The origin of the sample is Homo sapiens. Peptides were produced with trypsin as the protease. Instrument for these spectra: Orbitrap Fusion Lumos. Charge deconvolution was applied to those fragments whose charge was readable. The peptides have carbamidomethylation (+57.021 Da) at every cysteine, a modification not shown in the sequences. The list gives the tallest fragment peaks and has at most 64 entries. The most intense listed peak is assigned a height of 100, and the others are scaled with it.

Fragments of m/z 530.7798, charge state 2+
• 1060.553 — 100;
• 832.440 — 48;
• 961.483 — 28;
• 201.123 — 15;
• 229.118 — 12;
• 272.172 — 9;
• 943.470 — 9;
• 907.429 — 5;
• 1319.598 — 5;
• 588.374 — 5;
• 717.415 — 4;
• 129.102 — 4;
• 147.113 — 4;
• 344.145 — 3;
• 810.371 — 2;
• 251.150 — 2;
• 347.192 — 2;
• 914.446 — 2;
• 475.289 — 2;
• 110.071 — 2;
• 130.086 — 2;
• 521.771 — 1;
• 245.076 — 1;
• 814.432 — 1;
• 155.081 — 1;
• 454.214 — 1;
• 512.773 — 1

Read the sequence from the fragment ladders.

The precursor m/z of 530.7798 at charge 2+ translates to a neutral mass of 1059.545 Da.

From a start of water plus a proton (19.018), the y ions read from the C-terminal end:
y1 147.113: +128.095 = K
y3 347.192: +200.079 = possibly A + E (order not shown)
y4 475.289: +128.097 = K
y5 588.374: +113.085 = L/I
y6 717.415: +129.041 = E
y7 832.440: +115.025 = D
y8 961.483: +129.043 = E
From the last y ion up to MH+: 99.07 = V

b ions: N-terminus first, starting mass one proton (1.007):
b2 229.118: +228.111 = possibly D + L/I, or E + V, or M + P (order not shown)
b3 344.145: +115.027 = D
b ion 914.446: +570.301 = an unresolved gap
MH+ - H2O - last b ion: 128.10 = K

What the steps support is VEDELK[200.079]K; they leave the rest open. Leu and Ile weigh the same, so both are written L.

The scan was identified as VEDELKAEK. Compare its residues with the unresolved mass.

200.079 Da is AE, whose residues add up to 200.080.
The whole peptide comes to 1059.545 Da, against 1059.545 measured.

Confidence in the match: confident
What each peak is: 147.113: y1, 347.192: y3, 475.289: y4, 588.374: y5, 717.415: y6, 832.440: y7, 961.483: y8, 229.118: b2, 344.145: b3, 914.446: b8, 129.102: y1-H2O, 130.086: y1-NH3, 814.432: y7-H2O, 943.470: y8-H2O, 201.123: a2, 521.771: parent-H2O²⁺, 1060.553: parent, 245.076: internal ED